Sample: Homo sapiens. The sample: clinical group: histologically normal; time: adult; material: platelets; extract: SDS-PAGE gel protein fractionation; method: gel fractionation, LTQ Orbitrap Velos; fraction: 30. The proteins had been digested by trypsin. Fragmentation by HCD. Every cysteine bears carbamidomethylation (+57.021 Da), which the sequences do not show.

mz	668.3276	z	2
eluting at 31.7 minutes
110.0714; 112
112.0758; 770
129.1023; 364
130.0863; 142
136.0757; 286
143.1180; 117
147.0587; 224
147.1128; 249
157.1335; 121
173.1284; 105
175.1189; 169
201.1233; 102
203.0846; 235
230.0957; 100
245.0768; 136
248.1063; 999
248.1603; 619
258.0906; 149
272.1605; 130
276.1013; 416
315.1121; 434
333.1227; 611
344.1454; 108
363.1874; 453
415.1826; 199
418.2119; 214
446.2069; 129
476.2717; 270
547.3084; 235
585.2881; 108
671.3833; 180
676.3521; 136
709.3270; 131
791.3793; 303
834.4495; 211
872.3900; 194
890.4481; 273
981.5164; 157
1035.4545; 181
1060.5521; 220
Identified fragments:
ion	m/z
y1 +K	147.1128
y2 +T	248.1603
y3 +D	363.1874
y4 +I	476.2717
y5 +A	547.3084
y6 +E	676.3521
y7 +D	791.3793
y8 +V	890.4481
y10 +GL	1060.5521
b2 +(+43.01)-MT	276.1013
b3 +G	333.1227
b4 +L	446.2069
y1-H2O	129.1023
y1-NH3	130.0863
b2-H2O	258.0906
b3-H2O	315.1121
a1	147.0587
a2	248.1063
a4	418.2119
int(DE)	245.0768
int(TGL)	272.1605
int(VDE)	344.1454
int(VDEA)	415.1826
Candidates:
1) (+43.01)-MTGLVDEAIDTK | 0.99
Modified residues: carbamylation on the N-terminus; Bonds covered: 10 of 11; Source protein: Vinculin (VCL, P18206); Location: 709-720; Taxon: Homo sapiens; Neutral mass: 1334.641 Da